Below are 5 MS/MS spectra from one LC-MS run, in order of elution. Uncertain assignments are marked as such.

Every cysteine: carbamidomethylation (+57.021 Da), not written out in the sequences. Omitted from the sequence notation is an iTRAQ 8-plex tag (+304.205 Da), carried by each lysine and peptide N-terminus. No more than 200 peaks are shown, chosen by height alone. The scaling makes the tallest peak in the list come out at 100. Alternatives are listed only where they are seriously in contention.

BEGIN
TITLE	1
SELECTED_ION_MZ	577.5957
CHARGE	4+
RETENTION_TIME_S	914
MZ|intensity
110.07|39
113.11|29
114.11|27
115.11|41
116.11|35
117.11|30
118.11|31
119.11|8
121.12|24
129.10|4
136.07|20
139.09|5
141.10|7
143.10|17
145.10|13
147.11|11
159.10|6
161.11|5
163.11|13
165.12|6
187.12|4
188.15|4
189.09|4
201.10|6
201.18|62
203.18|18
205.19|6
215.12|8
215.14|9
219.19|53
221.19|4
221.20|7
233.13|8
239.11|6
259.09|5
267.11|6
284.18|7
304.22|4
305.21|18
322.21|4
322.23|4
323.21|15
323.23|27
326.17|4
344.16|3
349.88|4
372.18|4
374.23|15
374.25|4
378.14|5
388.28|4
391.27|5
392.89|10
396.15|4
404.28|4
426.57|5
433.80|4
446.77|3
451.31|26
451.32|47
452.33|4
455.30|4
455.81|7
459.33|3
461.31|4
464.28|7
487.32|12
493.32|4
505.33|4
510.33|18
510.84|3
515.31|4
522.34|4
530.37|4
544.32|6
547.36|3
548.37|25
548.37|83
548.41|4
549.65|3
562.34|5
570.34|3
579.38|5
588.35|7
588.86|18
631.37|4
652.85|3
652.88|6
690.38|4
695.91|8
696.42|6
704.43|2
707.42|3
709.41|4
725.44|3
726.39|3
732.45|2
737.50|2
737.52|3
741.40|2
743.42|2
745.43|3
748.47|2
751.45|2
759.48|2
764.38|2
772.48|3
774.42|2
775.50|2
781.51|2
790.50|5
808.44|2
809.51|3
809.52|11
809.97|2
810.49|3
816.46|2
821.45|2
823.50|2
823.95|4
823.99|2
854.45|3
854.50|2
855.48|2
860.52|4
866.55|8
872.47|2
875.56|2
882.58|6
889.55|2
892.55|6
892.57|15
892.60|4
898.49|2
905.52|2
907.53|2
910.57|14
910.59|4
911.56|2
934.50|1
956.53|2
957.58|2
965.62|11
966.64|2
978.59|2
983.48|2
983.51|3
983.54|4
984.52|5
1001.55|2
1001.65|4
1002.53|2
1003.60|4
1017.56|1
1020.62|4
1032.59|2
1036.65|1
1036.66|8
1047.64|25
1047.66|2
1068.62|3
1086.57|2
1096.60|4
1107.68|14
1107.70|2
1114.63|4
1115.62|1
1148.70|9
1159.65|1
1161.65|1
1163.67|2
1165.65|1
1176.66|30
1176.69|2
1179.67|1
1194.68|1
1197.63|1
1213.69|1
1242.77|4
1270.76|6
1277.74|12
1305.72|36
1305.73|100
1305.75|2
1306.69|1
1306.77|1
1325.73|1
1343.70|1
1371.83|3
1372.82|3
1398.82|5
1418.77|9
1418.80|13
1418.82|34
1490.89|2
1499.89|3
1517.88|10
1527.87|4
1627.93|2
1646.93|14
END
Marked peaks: none
Proposed peptides: unidentified
Observed mass: 2306.354 Da
Seems to contain ions of: KLDAAYQEAQQK [z=4] - y1 451.32, y2 579.38, b3 965.62, b4 1036.66, b5 1107.70, b6 1270.76, b7 1398.82, b8 1527.87

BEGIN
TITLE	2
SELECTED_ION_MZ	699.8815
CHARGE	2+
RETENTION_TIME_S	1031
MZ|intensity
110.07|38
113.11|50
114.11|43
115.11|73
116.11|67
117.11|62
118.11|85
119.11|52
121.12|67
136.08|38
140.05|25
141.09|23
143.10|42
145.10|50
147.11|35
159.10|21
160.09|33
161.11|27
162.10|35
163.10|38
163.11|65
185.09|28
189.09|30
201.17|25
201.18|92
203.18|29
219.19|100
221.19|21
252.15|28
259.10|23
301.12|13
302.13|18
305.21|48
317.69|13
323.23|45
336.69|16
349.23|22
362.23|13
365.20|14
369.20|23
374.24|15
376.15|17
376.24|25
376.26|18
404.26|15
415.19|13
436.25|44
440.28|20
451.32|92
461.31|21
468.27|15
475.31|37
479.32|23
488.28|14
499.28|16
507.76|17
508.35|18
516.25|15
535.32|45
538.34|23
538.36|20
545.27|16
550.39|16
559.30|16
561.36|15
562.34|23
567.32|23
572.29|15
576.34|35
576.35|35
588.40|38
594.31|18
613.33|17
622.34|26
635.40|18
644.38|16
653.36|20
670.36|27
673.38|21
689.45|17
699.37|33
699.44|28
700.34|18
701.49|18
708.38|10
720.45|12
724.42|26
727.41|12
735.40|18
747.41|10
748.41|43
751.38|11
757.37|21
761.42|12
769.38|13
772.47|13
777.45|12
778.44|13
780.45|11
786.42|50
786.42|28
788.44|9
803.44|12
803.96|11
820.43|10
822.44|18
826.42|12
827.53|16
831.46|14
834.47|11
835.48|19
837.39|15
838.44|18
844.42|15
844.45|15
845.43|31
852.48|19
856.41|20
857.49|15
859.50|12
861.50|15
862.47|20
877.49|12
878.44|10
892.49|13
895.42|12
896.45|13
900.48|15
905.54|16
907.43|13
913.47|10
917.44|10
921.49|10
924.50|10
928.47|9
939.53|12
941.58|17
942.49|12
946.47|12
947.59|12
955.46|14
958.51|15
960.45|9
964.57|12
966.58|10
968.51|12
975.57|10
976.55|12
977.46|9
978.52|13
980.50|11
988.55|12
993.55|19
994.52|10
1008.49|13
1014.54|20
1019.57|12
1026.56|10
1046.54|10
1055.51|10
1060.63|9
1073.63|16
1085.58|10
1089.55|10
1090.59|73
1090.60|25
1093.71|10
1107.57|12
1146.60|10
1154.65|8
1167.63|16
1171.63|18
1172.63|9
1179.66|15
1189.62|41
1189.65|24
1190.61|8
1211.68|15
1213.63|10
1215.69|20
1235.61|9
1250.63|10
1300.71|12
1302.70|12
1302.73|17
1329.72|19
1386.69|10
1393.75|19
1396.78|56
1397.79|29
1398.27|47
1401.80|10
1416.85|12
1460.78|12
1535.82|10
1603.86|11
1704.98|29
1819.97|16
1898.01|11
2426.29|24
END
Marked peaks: none
Proposed peptides: unassigned
Observed mass: 1397.748 Da

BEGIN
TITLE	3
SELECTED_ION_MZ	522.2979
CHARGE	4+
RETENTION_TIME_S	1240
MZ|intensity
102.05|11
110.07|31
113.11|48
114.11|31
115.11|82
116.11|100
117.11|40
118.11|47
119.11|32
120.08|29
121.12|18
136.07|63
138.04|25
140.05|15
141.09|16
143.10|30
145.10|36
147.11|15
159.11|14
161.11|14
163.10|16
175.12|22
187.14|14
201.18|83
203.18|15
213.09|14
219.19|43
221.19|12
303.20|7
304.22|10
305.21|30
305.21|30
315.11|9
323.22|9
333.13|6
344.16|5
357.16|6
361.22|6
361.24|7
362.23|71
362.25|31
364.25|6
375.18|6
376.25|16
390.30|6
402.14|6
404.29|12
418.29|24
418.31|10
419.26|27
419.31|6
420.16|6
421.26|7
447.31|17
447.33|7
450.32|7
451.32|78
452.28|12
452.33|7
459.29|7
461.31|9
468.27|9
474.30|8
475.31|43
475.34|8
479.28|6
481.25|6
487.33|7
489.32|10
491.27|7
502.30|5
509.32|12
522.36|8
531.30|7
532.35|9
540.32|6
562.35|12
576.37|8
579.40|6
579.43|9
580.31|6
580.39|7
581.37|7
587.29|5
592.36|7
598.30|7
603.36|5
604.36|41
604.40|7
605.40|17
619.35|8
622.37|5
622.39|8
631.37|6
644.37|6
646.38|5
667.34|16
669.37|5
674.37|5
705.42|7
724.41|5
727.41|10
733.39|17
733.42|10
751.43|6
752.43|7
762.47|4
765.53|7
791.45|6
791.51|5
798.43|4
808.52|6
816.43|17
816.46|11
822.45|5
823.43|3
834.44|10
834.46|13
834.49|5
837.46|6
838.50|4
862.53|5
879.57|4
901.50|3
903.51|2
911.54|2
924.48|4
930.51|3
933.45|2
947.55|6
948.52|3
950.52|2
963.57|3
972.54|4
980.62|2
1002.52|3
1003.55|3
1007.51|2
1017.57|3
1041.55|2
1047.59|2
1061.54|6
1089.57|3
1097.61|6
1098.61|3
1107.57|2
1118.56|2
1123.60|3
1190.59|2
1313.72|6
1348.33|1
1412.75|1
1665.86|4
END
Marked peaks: none
Proposed peptides: not identified
Observed mass: 2085.162 Da

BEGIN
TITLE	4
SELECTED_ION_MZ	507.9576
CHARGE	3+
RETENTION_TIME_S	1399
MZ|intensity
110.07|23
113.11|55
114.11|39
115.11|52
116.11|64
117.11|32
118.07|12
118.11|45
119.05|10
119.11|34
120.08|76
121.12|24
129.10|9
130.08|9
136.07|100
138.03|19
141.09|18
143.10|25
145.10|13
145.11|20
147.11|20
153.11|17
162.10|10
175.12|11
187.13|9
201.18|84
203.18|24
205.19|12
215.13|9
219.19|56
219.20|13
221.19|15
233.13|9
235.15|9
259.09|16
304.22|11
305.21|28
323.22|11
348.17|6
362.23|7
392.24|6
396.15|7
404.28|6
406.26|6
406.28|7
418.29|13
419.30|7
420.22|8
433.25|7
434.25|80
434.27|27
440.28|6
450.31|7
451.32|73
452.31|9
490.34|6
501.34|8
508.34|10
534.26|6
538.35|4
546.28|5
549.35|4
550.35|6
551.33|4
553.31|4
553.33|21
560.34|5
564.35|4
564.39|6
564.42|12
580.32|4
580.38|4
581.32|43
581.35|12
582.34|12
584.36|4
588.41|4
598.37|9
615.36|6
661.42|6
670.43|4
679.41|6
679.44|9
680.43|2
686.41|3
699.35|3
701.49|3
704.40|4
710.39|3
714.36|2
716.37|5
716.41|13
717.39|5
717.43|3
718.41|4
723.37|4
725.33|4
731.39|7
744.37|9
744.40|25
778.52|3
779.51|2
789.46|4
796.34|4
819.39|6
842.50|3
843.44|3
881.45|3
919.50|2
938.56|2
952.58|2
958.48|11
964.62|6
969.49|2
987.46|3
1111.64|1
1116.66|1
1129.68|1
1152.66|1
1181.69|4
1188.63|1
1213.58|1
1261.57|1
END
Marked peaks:
113.11	reporter ion
114.11	reporter ion
115.11	reporter ion
116.11	reporter ion
117.11	reporter ion
118.11	reporter ion
119.11	reporter ion
121.12	reporter ion
136.07	immonium Y
305.21	tag ion
406.26	a1
434.25	b1
451.32	y1
553.33	a2
564.39	y2
581.32	b2
661.42	y3-H2O
679.44	y3
744.40	b3
843.44	b4
958.48	b5
Proposed peptides:
1. EFYVDIK: 75%
2. another sequence or form: 25%
Observed mass: 1520.851 Da

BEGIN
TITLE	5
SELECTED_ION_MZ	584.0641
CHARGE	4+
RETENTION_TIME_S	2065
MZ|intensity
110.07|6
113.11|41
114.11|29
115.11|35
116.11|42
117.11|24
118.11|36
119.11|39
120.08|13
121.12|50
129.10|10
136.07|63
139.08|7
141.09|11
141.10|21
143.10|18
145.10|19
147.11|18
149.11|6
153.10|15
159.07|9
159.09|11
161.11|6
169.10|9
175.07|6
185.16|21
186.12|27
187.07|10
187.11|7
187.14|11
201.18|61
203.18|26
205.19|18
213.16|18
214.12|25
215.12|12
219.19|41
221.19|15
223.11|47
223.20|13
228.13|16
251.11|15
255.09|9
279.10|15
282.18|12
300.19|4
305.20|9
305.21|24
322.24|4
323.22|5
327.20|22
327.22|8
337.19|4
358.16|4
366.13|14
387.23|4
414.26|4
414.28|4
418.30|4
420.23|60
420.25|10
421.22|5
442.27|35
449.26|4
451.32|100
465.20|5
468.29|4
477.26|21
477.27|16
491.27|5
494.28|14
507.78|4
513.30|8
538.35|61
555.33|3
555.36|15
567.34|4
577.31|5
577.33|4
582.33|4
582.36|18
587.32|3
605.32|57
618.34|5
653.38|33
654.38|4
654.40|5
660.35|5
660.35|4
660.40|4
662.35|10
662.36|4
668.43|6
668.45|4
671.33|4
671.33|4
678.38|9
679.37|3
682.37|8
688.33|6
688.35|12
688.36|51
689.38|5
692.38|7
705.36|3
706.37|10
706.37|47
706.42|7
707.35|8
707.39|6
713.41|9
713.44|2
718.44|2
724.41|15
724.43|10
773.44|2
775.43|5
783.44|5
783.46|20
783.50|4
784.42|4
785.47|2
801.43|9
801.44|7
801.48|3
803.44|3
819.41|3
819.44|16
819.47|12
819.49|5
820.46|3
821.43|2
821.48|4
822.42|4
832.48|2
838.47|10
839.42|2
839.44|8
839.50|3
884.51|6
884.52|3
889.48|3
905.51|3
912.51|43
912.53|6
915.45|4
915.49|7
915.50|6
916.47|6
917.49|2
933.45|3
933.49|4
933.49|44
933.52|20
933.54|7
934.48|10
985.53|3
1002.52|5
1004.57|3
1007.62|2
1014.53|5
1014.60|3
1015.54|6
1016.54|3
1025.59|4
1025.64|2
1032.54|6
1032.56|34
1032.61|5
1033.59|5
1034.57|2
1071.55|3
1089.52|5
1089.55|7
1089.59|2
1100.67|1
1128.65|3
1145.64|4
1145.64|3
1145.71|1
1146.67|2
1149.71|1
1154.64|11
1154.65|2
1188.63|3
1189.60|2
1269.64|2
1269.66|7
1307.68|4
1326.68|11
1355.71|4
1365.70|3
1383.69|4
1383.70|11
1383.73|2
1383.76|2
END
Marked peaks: none
Proposed peptides: unidentified
Observed mass: 2332.227 Da

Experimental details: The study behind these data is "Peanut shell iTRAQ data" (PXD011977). Taxon: Arachis hypogaea. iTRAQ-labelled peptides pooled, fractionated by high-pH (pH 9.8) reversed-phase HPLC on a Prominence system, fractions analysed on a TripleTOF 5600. Digestion: trypsin. Analysis was carried out on TripleTOF 5600.